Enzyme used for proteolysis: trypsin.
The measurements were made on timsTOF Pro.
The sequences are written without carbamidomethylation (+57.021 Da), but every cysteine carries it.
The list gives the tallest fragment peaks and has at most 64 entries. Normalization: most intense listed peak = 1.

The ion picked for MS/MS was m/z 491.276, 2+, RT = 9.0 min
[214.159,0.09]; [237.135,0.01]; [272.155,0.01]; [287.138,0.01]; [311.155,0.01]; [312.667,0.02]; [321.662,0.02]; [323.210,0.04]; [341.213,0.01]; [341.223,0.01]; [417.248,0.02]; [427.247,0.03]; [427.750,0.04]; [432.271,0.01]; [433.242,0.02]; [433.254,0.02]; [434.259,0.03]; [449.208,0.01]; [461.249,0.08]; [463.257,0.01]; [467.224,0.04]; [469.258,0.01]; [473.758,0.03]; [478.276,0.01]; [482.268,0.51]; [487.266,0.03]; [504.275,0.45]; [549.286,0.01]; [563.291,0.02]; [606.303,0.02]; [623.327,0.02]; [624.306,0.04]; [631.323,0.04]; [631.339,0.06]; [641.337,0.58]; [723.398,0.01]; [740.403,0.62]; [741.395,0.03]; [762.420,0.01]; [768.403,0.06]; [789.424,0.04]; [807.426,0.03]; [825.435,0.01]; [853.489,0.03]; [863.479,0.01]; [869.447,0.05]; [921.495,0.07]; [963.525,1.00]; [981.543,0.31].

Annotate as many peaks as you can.
* 417.248 = y3 +LER
* 504.275 = y4 +S
* 641.337 = y5 +H
* 740.403 = y6 +V
* 853.489 = y7 +I
* 427.247 = y7 2+
* 341.223 = b3 +QIV
* 478.276 = b4 +H
* 807.426 = b7 +SLE
* 287.138 = y2-NH3
* 623.327 = y5-H2O
* 624.306 = y5-NH3
* 323.210 = b3-H2O
* 461.249 = b4-NH3
* 789.424 = b7-H2O
* 482.268 = precursor-H2O 2+
* 981.543 = precursor
* 237.135 = int. VH

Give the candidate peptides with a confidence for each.
QIVHSLER [99%]
Likely also present: LTHDELVR, charge 2, m/z 491.77; its peaks: b4 467.224, y5 631.339, y6 768.403, y7 869.447